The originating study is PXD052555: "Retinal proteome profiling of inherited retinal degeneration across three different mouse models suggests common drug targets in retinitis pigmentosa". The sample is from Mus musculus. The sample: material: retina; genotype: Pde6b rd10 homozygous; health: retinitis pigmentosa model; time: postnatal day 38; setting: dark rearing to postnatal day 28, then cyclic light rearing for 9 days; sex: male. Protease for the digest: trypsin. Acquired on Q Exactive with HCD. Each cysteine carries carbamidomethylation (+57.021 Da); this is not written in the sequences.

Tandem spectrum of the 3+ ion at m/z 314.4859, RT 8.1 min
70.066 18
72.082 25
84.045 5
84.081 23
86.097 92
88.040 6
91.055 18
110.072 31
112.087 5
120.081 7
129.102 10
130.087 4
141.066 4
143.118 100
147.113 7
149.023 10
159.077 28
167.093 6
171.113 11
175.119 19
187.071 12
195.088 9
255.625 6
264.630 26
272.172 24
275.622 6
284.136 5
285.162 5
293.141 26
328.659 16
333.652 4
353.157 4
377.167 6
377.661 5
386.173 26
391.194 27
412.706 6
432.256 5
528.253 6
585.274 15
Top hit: GLDAGHSER
Certainty: 0.99
Modified residues: none
Calculated monoisotopic mass: 940.4363 Da
Precursor error: -0.4 ppm
Bonds covered: 6 of 8
Protein match: Alpha-crystallin A chain (Cryaa, P24622)
Protein's organism: Mus musculus
Observed mass: 940.436 Da
Order taken from the database: G1-L2, S7-E8
Fragment annotation: 175.119 [y(1)]; 391.194 [y(3)]; 528.253 [y(4)]; 264.630 [y(4)(2+)]; 585.274 [y(5)]; 293.141 [y(5)(2+)]; 328.659 [y(6)(2+)]; 386.173 [y(7)(2+)]; 171.113 [b(2)]; 255.625 [y(4)-H2O(2+)]; 284.136 [y(5)-H2O(2+)]; 377.167 [y(7)-H2O(2+)]; 377.661 [y(7)-NH3(2+)]; 143.118 [a(2)]; 159.077 [internal DA-CO]; 167.093 [internal GH-CO]; 187.071 [internal DA]; 195.088 [internal GH]; 353.157 [internal AGHS]; 84.045 [Imm-E-H2O]; 86.097 [Imm-L/I]; 88.040 [Imm-D]; 110.072 [Imm-H]; 112.087 [Imm-R-NH3]